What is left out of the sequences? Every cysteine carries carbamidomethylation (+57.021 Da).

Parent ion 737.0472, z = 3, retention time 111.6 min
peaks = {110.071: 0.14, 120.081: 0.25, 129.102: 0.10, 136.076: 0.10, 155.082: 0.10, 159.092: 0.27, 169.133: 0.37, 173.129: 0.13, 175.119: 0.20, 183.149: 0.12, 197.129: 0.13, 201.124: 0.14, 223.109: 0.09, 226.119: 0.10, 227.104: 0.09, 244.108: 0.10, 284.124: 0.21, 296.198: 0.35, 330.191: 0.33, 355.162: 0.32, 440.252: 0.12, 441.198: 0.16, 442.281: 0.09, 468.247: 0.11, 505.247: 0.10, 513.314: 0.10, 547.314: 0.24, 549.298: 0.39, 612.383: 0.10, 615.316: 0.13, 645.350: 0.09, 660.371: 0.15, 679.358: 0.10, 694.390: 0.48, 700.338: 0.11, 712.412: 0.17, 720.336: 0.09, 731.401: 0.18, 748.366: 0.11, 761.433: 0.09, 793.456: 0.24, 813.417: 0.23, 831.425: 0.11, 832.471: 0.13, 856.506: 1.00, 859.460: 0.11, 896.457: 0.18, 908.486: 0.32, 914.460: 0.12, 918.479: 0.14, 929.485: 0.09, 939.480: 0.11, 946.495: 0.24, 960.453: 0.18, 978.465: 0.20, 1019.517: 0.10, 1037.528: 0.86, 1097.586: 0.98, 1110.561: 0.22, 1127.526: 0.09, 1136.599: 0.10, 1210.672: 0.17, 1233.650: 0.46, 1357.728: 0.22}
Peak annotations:
175.119 → y1 +R
442.281 → y4 +PVA
513.314 → y5 +A
612.383 → y6 +V
856.506 → y8 +PF
244.108 → b2 +WG
110.071 → immonium H
120.081 → immonium F
159.092 → immonium W
Best candidate: WGMGSLQEIDHVPFVAPVAR
Reliability: 90%
Chemical formula: C101H153N27O27S
Error: +2.2 ppm
Intensity explained: 17%
Cleavages seen: 6 of 19
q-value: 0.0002
Protein: Acetolactate synthase large subunit IlvG (ilvG, P9WG39)
Position in protein: 114-133
Taxon: Mycobacterium tuberculosis
Stretches of unproven order: W1-G2, M3-V12, P13-F14, P17-A19
Probably co-isolated: IDKNPELEPLLSQAIEAATR (3+, m/z 736.74): y6 660.371, y7 731.401, y8 859.460, b8 939.480, y9 946.495

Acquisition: Source organism: Mycobacterium tuberculosis H37Rv. Cultures induced with anhydrotetracycline 36 h, labelled with azidohomoalanine 12 h; newly synthesized proteins captured on alkyne click-chemistry resin, on-column trypsin digestion; label-free LC-MS/MS on Orbitrap Eclipse. Protease: trypsin. The spectra were recorded on Orbitrap Eclipse.